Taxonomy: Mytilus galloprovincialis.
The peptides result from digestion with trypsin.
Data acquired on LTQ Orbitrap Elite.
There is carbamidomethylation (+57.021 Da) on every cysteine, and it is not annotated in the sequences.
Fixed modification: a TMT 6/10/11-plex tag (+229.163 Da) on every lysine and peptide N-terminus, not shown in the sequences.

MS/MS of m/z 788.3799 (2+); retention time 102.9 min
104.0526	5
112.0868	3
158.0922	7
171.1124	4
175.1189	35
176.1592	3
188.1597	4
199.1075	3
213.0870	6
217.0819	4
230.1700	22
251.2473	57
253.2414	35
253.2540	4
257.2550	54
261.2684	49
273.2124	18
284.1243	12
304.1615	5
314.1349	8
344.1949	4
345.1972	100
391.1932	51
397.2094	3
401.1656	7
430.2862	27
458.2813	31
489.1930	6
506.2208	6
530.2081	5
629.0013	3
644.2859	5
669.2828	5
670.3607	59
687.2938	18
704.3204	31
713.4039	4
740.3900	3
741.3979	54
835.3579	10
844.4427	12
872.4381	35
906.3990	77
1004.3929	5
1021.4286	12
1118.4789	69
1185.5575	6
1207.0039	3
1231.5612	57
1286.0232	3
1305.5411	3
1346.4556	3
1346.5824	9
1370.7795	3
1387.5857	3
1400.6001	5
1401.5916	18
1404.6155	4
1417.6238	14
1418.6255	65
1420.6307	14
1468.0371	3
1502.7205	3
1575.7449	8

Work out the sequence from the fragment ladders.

The precursor's neutral mass is 1574.745 Da, given m/z 788.3799 and charge 2+.

Series: y; read from: C-terminus; start: water plus a proton (19.018):
y1 175.1189: +156.1011 = R
y2 304.1615: +129.0426 = E
y3 391.1932: +87.0317 = S
y4 506.2208: +115.0276 = D
y6 704.3204: +198.0996 = maybe P + T; order not shown
y7 835.3579: +131.0375 = M
y8 906.3990: +71.0411 = A
y9 1021.4286: +115.0296 = D
y10 1118.4789: +97.0503 = P
y11 1231.5612: +113.0823 = L/I
Delta (MH+ - last y): 344.19 = D with the terminal +229.16

Here is the b series, read from the N-terminus and starting from a proton (1.007):
b1 345.1972: +344.1899 = D with the terminal +229.16
b2 458.2813: +113.0841 = L/I
b4 670.3607: +212.0794 = maybe D + P; order not shown
b5 741.3979: +71.0372 = A
b6 872.4381: +131.0402 = M
b ion 1185.5575: +313.1194 = residues left unassigned
Going from the last b ion to the whole peptide (MH+ minus water): 372.18 = residues left unassigned

Partial sequence: DLPDAM<198.0996>DSER. L is written for L/I.

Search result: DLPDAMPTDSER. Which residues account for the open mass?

- PT: calculated 198.100, observed 198.0996
Calculated mass 1574.745 Da; observed 1574.745 Da.

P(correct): 99%
Marked peaks: 104.0526 immonium M | 112.0868 immonium R-NH3 | 158.0922 y1-NH3 | 171.1124 PT-CO internal | 175.1189 y1 | 199.1075 PT internal | 213.0870 PD internal | 217.0819 TD internal | 230.1700 intact tag | 284.1243 PDA internal | 304.1615 y2 | 314.1349 PTD internal | 345.1972 b1 | 391.1932 y3 | 397.2094 LPDA internal | 401.1656 PTDS internal | 430.2862 a2 | 458.2813 b2 | 489.1930 y4-NH3 | 506.2208 y4 | 530.2081 PTDSE internal | 670.3607 b4 | 687.2938 y6-NH3 | 704.3204 y6 | 713.4039 a5 | 741.3979 b5 | 835.3579 y7 | 844.4427 a6 | 872.4381 b6 | 906.3990 y8 | 1004.3929 y9-NH3 | 1021.4286 y9 | 1118.4789 y10 | 1185.5575 b9 | 1231.5612 y11 | 1575.7449 prec